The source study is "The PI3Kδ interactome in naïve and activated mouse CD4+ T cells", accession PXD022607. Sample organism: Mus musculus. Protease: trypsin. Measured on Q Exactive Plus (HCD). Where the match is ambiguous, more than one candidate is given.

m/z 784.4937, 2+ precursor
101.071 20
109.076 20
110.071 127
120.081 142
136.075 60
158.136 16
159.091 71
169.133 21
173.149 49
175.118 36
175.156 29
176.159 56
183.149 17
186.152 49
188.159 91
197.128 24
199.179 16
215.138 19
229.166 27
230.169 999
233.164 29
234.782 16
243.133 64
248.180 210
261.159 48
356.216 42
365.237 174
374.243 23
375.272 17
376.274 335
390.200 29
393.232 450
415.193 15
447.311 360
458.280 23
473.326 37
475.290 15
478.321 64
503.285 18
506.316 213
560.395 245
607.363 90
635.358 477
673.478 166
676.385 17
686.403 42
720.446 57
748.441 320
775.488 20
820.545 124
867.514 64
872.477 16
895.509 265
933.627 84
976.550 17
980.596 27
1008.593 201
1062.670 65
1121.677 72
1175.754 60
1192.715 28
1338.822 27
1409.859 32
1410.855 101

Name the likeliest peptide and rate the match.
(tmt)-YLELFLLAK(tmt), probability 0.99

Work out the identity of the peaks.
120.081 → imm. F
136.075 → imm. Y
215.138 → int(LE-CO)
230.169 → intact tag
233.164 → int(LF-CO)
243.133 → int(LE)
261.159 → int(LF)
356.216 → int(LEL)
365.237 → a1
374.243 → int(LFL)
376.274 → y1
390.200 → int(ELF)
393.232 → b1
447.311 → y2
478.321 → a2
503.285 → int(LELF)
506.316 → b2
560.395 → y3
607.363 → a3
635.358 → b3
673.478 → y4
720.446 → a4
748.441 → b4
775.488 → precursor-H2O++
820.545 → y5
867.514 → a5
895.509 → b5
933.627 → y6
980.596 → a6
1008.593 → b6
1062.670 → y7
1121.677 → b7
1175.754 → y8
1192.715 → b8